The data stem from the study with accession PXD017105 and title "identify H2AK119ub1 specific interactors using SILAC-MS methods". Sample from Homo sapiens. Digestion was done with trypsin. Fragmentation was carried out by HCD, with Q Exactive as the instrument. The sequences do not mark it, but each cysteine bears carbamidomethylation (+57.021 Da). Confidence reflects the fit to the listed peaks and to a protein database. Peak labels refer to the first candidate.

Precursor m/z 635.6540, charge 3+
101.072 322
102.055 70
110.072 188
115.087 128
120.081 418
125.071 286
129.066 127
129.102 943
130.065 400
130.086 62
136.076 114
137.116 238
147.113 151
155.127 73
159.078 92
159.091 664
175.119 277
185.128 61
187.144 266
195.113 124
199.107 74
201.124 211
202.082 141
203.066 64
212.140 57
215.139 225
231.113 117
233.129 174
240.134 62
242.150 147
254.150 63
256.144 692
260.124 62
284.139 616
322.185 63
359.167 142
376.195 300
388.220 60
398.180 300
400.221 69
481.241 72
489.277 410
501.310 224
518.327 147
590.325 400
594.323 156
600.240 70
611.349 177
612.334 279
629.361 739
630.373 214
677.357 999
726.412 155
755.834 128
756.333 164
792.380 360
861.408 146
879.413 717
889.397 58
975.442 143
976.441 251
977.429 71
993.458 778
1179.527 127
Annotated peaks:
175.119 y1
376.195 y3
489.277 y4
590.325 y5
677.357 y6
792.380 y7
879.413 y8
993.458 y9
1179.527 y10
388.220 b4
501.310 b5
629.361 b6
726.412 b7
359.167 y3-NH3
861.408 y8-H2O
975.442 y9-H2O
976.441 y9-NH3
212.140 b2-H2O
242.150 b5-H2O²⁺
611.349 b6-H2O
612.334 b6-NH3
159.078 internal TG
187.144 internal TL-CO
202.082 internal NS
203.066 internal SD
215.139 internal TL
256.144 internal PW-CO
260.124 internal TGT
284.139 internal PW
398.180 internal PWN
400.221 internal GTLQ
600.240 internal PWNSD
101.072 Imm-Q
159.091 Imm-W
Top candidate: KTGTLQPWNSDSTLNSR
Posterior probability: 99%
Mods: none | Molecular formula: C80H129N25O29 | Calculated mass: 1903.9388 Da | Share of listed intensity explained: 67% | Bond coverage: 12 of 16 | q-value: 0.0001 | Protein: Rac GTPase-activating protein 1 (RACGAP1, Q9H0H5) | Taxon: Homo sapiens | Order not shown by the fragments: K1-T4, N15-S16